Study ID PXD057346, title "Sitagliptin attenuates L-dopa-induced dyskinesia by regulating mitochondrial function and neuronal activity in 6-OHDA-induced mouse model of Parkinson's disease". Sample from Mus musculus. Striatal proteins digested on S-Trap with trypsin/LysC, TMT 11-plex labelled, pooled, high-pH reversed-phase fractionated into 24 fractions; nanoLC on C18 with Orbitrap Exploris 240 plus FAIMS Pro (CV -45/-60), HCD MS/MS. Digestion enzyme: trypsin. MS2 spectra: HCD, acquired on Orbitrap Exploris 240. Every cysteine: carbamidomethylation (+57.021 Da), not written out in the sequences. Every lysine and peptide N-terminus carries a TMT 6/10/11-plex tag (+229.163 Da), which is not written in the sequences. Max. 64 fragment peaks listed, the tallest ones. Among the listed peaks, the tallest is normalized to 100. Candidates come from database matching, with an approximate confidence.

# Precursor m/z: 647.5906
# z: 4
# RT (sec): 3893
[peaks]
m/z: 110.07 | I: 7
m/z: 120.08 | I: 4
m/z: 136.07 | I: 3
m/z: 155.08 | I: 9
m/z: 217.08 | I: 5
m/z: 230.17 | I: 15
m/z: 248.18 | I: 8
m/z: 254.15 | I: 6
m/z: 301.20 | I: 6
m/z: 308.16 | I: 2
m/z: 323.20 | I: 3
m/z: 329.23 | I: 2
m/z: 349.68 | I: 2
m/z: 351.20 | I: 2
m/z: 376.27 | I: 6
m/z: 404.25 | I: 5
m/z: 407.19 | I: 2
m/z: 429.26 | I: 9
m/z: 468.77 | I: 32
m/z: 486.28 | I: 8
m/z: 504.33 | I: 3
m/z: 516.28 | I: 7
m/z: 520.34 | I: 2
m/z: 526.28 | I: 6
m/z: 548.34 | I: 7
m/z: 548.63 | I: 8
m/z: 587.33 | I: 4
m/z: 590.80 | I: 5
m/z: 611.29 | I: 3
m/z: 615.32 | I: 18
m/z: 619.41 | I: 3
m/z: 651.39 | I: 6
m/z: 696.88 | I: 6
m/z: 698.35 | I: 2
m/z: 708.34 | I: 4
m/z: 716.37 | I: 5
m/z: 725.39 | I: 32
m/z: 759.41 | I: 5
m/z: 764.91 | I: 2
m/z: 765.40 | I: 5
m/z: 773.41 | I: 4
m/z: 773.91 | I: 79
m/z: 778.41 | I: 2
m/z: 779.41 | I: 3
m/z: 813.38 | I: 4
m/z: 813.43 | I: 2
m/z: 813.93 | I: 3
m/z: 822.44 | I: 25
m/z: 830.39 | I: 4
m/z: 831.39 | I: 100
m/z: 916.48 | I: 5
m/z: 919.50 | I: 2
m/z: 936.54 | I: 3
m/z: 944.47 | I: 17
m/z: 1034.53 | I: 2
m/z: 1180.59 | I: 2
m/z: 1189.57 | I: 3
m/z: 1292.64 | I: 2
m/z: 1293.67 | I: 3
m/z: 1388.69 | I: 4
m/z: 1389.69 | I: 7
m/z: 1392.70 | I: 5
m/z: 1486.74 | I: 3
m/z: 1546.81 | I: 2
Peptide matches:
1. AQGETDLPPGVLEDERFQK | very high
PTMs: only the fixed ones
Elemental formula: C108[13C]8H185N27[15N]2O37
Monoisotopic mass: 2586.3695 Da
Mass error: -14.0 ppm
Cleavages seen: 18 of 18
Protein's organism: Mus musculus
Order taken from the database: none
Fragment ions: 376.27 = y1, 504.33 = y2, 651.39 = y3, 404.25 = y4++, 936.54 = y5, 468.77 = y5++, 526.28 = y6++, 1180.59 = y7, 590.80 = y7++, 1293.67 = y8, 696.88 = y9++, 725.39 = y10++, 1546.81 = y11, 773.91 = y11++, 516.28 = y11+++, 822.44 = y12++, 548.63 = y12+++, 301.20 = b1, 429.26 = b2, 486.28 = b3, 615.32 = b4, 716.37 = b5, 831.39 = b6, 944.47 = b7, 919.50 = y5-NH3, 1034.53 = y6-NH3, 764.91 = y11-H2O++, 765.40 = y11-NH3++, 813.43 = y12-H2O++, 813.93 = y12-NH3++, 698.35 = b5-H2O, 813.38 = b6-H2O, 587.33 = a4, 916.48 = a7, 155.08 = int PG, 217.08 = int TD, 254.15 = int PGV, 351.20 = int PPGV, 611.29 = int PGVLED, 120.08 = imm F, 230.17 = whole tag